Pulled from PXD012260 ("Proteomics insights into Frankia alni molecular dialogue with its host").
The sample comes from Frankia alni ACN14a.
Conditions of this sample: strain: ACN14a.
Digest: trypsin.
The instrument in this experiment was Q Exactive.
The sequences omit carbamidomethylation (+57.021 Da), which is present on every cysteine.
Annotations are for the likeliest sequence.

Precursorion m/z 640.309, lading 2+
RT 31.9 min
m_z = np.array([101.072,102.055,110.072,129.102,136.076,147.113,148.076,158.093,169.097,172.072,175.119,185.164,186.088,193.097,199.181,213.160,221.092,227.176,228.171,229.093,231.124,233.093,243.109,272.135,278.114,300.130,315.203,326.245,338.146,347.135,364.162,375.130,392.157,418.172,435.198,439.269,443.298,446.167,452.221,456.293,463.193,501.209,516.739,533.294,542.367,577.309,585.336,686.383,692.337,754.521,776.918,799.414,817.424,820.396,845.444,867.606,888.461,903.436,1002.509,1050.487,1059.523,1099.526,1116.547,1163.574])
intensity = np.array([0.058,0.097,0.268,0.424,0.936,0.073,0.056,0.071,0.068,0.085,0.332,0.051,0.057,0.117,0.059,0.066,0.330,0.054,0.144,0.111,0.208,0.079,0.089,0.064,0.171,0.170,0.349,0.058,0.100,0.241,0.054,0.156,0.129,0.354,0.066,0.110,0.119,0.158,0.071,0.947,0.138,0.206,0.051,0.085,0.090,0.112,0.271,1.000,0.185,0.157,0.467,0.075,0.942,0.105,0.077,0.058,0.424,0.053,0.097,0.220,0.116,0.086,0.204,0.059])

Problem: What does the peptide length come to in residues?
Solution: 12 residues.

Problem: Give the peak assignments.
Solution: {"y1 +R": 175.119, "y4 +PAL": 456.293, "y5 +E": 585.336, "y6 +T": 686.383, "y7 +M": 817.424, "y8 +A": 888.461, "y9 +N": 1002.509, "y10 +G": 1059.523, "y11 +G": 1116.547, "b2 +YG": 221.092, "b3 +G": 278.114, "b4 +N": 392.157, "b5 +A": 463.193, "y1-NH3": 158.093, "y4-NH3": 439.269, "y7-H2O": 799.414, "y11-NH3": 1099.526, "b4-NH3": 375.130, "b5-NH3": 446.167, "a2": 193.097, "a4": 364.162, "a5": 435.198, "int(PA)": 169.097, "int(GN)": 172.072, "int(NA)": 186.088, "int(GGN)": 229.093, "int(GNA)": 243.109, "int(GGNA)": 300.130, "Imm-E": 102.055, "Imm-Y": 136.076}

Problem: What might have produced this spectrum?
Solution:
- YGGNAMTEPALR, probability 99%
Probable co-eluting peptide: YRSAVDQTEIIVVKPAK, 3+, precursor 639.69. Ions: y1 147.113, y3 315.203, y4 443.298, y5 542.367, b5 577.309, b6 692.337, y7 754.521, b7 820.396, y8 867.606, b9 1050.487, b10 1163.574